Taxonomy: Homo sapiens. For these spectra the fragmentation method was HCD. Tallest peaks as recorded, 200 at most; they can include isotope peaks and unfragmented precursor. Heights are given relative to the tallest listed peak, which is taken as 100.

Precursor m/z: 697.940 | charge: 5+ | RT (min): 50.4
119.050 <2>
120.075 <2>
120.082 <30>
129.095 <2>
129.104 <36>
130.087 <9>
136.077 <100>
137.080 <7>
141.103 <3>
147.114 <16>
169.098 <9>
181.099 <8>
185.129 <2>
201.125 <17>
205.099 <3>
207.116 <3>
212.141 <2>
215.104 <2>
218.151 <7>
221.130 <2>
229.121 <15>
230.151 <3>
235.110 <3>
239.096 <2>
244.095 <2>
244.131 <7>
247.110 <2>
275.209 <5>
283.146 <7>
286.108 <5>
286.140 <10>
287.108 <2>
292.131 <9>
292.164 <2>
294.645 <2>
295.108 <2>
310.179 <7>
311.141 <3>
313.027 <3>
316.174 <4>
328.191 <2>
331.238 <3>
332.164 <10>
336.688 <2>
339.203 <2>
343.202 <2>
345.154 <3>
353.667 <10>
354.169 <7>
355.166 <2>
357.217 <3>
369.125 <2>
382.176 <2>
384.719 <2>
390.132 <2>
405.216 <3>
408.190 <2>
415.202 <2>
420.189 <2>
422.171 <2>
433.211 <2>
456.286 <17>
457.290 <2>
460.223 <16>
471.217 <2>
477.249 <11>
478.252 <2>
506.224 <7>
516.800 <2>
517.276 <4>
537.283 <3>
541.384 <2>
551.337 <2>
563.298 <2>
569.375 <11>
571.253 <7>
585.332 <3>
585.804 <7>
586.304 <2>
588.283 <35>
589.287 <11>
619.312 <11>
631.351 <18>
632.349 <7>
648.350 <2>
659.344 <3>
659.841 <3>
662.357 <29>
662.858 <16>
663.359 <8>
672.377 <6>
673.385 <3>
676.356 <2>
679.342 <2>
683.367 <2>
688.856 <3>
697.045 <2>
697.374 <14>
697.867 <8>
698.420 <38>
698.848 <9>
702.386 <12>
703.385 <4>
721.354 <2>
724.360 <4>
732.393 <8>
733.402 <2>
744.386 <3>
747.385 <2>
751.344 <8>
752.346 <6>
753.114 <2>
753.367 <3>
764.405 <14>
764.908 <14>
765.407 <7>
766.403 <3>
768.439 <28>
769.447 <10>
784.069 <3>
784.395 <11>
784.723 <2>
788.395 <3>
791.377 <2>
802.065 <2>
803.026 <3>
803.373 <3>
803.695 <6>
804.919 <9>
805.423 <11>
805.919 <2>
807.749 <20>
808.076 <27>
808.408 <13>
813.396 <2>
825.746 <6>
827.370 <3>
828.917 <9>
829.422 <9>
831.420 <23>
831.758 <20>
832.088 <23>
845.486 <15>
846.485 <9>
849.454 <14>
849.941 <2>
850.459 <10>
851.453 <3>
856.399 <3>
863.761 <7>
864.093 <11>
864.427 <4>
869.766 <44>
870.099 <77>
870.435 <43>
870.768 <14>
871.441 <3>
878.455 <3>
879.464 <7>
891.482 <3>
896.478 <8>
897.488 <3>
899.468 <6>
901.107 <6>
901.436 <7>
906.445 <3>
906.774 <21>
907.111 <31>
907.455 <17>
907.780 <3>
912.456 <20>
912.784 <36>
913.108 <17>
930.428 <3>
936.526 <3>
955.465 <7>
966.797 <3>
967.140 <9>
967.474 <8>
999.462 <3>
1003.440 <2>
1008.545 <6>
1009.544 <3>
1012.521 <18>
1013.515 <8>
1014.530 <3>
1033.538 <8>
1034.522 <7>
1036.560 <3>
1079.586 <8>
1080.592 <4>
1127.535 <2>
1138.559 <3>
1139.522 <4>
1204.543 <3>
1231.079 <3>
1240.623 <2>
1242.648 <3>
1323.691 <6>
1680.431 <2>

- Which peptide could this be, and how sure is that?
  PAYQQYQDAANNLREDYKFHHTFSTEIAK
Estimated probability: 0.99
Other contenders: none close

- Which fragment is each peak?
  120.082 (F immonium); 129.104 (y1-18); 130.087 (y1-17); 136.077 (Y immonium); 137.080 (Y immonium iso1); 141.103 (a2); 147.114 (y1); 169.098 (b2); 185.129 (int(IA)); 201.125 (y2-17); 207.116 (int(AY-28)); 218.151 (y2); 235.110 (int(AY)); 244.095 (int(QD)); 292.131 (int(YQ)); 316.174 (y6-17^2); 331.238 (y3); 332.164 (b3); 420.189 (int(YQQ)); 460.223 (b4); 517.276 (y9^2); 571.253 (b5-17); 585.804 (y10^2); 586.304 (y10^2 iso1); 588.283 (b5); 589.287 (b5 iso1); 659.344 (y11^2); 659.841 (y11^2 iso1); 751.344 (b6); 752.346 (b6 iso1); 784.069 (y19^3); 804.919 (y13^2); 805.423 (y13^2 iso1); 805.919 (y13^2 iso2); 807.749 (y20^3); 831.420 (y21^3); 831.758 (y21^3 iso1); 832.088 (y21^3 iso2); 869.766 (y22^3); 870.099 (y22^3 iso1); 870.435 (y22^3 iso2); 870.768 (y22^3 iso3); 878.455 (y8-18); 879.464 (y8-17); 896.478 (y8); 897.488 (y8 iso1); 912.456 (y23^3); 912.784 (y23^3 iso1); 930.428 (b16-18^2); 966.797 (y24^3); 967.140 (y24^3 iso1); 967.474 (y24^3 iso2); 1033.538 (y9)

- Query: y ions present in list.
  y1, y2, y3, y8, y9, y10, y11, y13, y19, y20, y21, y22, y23 and y24.

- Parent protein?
  Protein disulfide-isomerase A4 (PDIA4, P13667), residues 318 to 346.

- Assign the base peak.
  Identity of m/z 136.077: Y immonium - the immonium ion of tyrosine.